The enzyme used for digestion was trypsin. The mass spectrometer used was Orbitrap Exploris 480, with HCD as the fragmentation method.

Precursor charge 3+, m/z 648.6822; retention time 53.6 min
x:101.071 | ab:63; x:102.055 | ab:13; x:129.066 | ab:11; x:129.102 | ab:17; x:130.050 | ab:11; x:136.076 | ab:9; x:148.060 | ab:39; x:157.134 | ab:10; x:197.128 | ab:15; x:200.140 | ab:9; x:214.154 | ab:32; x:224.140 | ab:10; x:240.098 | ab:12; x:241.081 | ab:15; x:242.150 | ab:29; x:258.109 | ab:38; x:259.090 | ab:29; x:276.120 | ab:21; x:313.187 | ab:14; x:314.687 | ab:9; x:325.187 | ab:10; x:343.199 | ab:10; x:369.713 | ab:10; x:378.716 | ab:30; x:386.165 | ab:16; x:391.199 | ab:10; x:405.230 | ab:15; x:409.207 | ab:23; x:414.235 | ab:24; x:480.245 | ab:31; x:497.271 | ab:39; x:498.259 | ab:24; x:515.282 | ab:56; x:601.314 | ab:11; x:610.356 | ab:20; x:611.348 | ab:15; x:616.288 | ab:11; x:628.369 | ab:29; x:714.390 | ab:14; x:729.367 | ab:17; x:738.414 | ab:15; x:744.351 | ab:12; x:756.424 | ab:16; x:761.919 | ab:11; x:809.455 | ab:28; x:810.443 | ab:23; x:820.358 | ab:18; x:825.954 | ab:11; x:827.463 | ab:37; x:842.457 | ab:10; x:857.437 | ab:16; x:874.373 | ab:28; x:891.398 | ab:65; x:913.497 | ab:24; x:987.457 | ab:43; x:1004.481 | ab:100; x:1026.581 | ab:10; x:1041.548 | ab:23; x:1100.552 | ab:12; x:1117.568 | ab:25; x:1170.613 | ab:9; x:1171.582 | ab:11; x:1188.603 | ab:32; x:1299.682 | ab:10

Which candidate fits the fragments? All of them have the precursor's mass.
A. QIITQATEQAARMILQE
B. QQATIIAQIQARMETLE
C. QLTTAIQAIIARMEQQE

(C)

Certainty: 0.99
Fragment annotation: a1 (101.071) | imm(E) (102.055) | y1-H2O (130.050) | y1 (148.060) | a2 (214.154) | b2-H2O (224.140) | b2 (242.150) | y2-H2O (258.109) | y2-NH3 (259.090) | y2 (276.120) | int. AIQ (313.187) | b3-H2O (325.187) | b3 (343.199) | y3-H2O (386.165) | int. TAIQ (414.235) | b5-H2O (497.271) | b5-NH3 (498.259) | b5 (515.282) | b6-H2O (610.356) | b6 (628.369) | b7-H2O (738.414) | b7 (756.424) | b14-H2O^2 (761.919) | b8-H2O (809.455) | y6 (820.358) | b15-H2O^2 (825.954) | b8 (827.463) | y7-NH3 (874.373) | y7 (891.398) | y8-NH3 (987.457) | y8 (1004.481) | y9 (1117.568) | y10-NH3 (1171.582) | y10 (1188.603)